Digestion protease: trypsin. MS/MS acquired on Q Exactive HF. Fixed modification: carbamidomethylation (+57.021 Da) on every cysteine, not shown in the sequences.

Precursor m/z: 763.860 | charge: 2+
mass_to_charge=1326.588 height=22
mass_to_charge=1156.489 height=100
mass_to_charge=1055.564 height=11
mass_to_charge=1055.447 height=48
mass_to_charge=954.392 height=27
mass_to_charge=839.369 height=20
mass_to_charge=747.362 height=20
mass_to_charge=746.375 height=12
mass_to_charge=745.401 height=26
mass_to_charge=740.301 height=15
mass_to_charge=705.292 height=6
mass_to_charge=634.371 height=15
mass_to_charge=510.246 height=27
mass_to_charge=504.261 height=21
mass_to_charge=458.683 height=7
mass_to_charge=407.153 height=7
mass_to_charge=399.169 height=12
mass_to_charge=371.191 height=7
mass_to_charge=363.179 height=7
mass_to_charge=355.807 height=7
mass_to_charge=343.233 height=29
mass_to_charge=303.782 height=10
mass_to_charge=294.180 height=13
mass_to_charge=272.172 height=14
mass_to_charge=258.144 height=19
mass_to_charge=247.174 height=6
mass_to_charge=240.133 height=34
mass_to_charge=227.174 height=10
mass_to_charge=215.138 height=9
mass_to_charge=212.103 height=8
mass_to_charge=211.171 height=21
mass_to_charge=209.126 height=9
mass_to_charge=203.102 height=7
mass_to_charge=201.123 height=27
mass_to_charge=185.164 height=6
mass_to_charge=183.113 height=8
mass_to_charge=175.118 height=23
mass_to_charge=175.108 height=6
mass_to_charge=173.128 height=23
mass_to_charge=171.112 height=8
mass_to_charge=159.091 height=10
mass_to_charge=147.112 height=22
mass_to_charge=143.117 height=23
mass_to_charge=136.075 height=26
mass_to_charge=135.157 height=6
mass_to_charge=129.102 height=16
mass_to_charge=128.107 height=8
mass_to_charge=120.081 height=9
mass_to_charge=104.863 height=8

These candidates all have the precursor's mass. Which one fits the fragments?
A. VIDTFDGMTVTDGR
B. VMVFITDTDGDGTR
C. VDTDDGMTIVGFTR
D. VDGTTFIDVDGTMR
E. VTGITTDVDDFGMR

(E)

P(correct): 0.99
Explained peaks: 1156.489: y10+, 1055.447: y9+, 240.133: b3-H2O+, 510.246: y4+, 201.123: b2+, 954.392: y8+, 175.118: y1+, 173.128: a2+, 143.117: internal-GI-CO, 1326.588: y12+, 839.369: y7+, 258.144: b3+, 740.301: y6+, 120.081: Imm-F, 215.138: internal-IT, 171.112: internal-GI, 183.113: b2-H2O+, 203.102: internal-TT, 363.179: y3+, 175.108: internal-TT-CO